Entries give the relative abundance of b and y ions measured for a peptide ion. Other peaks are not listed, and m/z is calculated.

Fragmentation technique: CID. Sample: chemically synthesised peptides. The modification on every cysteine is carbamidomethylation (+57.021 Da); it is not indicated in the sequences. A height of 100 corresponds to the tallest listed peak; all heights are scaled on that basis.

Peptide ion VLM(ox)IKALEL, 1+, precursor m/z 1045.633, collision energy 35
360.1952	14	b3
445.2657	4	y4
473.2792	13	b4
573.3607	14	y5
601.3742	10	b5
672.4113	38	b6
686.4447	8	y6
785.4954	77	b7
833.4801	6	y7
914.5380	100	b8

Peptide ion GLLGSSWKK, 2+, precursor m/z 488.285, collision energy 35
147.1128	4	y1
171.1128	14	b2
275.2078	2	y2
284.1969	7	b3
318.1792	1	y5 2+
341.2183	4	b4
346.6899	2	y6 2+
403.2320	100	y7 2+
428.2504	2	b5
459.7740	6	y8 2+
461.2871	5	y3
515.2824	1	b6
548.3191	10	y4
635.3511	15	y5
692.3726	99	y6
701.3617	5	b7
805.4567	47	y7
829.4567	6	b8

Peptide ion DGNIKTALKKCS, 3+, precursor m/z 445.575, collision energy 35
173.0557	4	b2
261.6389	3	y4 2+
264.6425	1	b5 2+
266.0805	5	y2
287.0986	5	b3
315.1663	1	b6 2+
318.1809	6	y5 2+
350.6848	3	b7 2+
353.6995	6	y6 2+
394.1755	9	y3
400.1827	16	b4
404.2233	20	y7 2+
407.2269	100	b8 2+
468.2708	22	y8 2+
471.2744	1	b9 2+
522.2704	19	y4
524.8128	34	y9 2+
528.2776	5	b5
535.3218	12	b10 2+
581.8343	26	y10 2+
610.3450	38	y11 2+
615.3372	21	b11 2+
629.3253	5	b6
635.3545	7	y5
700.3624	5	b7
706.3916	2	y6
807.4393	3	y7
813.4465	2	b8

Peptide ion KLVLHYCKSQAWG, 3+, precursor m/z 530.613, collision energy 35
242.1863	1	b2
262.1186	8	y2
296.2025	2	b5 2+
333.1557	3	y3
341.2547	2	b3
377.7342	2	b6 2+
418.6896	1	y7 2+
454.3388	6	b4
457.7495	5	b7 2+
461.2143	4	y4
500.2213	100	y8 2+
521.7969	21	b8 2+
548.2463	2	y5
565.3130	2	b9 2+
568.7507	4	y9 2+
591.3977	12	b5
625.2928	7	y10 2+
629.3423	5	b10 2+
664.8608	28	b11 2+
674.8270	33	y11 2+
676.3413	10	y6
731.3690	73	y12 2+
754.4610	2	b6
757.9005	6	b12 2+
836.3719	6	y7
914.4917	2	b7
999.4353	5	y8

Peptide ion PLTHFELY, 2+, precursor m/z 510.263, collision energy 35
182.0812	28	y1
211.1441	4	b2
295.1652	23	y2
298.6632	1	b5 2+
312.1918	1	b3
354.6712	2	y5 2+
363.1845	32	b6 2+
419.7265	100	b7 2+
424.2078	2	y3
449.2507	11	b4
571.2762	6	y4
596.3191	7	b5
708.3351	3	y5
725.3617	42	b6
809.3828	8	y6
838.4457	64	b7
922.4669	1	y7

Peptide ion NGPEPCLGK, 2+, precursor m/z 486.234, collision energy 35
172.0717	2	b2
204.1343	7	y2
317.2183	4	y3
398.1670	8	b4
400.7022	58	y7 2+
429.2129	21	y8 2+
477.2490	100	y4
574.3018	55	y5
655.2504	1	b6
703.3444	3	y6
768.3345	2	b7
800.3971	13	y7

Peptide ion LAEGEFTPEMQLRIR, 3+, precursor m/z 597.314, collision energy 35
185.1284	4	b2
314.1711	3	b3
500.2351	4	b5
521.7949	12	y8 2+
572.3188	8	y9 2+
645.8530	16	y10 2+
647.3035	2	b6
710.3743	10	y11 2+
738.8850	48	y12 2+
803.4063	100	y13 2+
838.9249	21	y14 2+